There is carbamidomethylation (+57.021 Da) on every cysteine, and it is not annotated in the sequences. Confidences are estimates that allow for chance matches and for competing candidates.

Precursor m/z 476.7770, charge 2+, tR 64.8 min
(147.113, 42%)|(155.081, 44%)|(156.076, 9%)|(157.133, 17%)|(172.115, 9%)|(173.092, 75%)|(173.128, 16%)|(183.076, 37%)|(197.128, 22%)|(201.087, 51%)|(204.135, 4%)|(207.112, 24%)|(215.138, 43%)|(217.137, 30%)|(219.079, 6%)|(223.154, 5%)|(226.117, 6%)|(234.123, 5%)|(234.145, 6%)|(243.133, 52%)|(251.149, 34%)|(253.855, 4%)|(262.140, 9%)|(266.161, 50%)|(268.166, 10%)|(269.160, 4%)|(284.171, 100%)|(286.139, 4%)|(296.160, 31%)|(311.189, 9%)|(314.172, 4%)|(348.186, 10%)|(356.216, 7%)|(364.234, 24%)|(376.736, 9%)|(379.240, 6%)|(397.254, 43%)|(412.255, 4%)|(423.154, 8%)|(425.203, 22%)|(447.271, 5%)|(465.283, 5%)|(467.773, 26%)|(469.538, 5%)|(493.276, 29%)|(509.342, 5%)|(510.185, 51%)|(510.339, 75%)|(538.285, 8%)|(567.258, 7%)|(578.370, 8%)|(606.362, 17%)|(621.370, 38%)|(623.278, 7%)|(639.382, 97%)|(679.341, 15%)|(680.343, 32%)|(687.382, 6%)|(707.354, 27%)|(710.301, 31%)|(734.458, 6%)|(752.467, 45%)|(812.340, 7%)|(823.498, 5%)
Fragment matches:
y1: 147.113
y2: 284.171
y3: 397.254
y4: 510.339
y5: 639.382
y6: 752.467
y6 2+: 376.736
y7: 823.498
y7 2+: 412.255
b2: 201.087
b3: 314.172
y2-H2O: 266.161
y5-H2O: 621.370
y5-H2O 2+: 311.189
y6-H2O: 734.458
b2-H2O: 183.076
b3-H2O: 296.160
b4-H2O: 425.203
b5-H2O: 538.285
a2: 173.092
parent-H2O 2+: 467.773
int LE-CO: 215.138
int LH-CO: 223.154
int LE: 243.133
int LH: 251.149
int LEL: 356.216
int LLH: 364.234
int ELLH: 493.276
Top hit: EALELLHK
Confidence: high
PTMs: none
Formula: C43H73N11O13
Theoretical neutral mass: 951.5389 Da
Mass error: +0.5 ppm
Intensity explained: 67%
Bond coverage: 7 of 7
Observed mass: 951.539 Da
Stretches of unproven order: none

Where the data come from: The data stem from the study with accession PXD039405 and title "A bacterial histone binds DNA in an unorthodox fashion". The sample: organism: Bdellovibrio bacteriovorus; material: cells; extract: whole cell extract; method: Q Exactive, HCD, 120 min gradient. Cleaved with trypsin. The spectra were recorded with HCD fragmentation.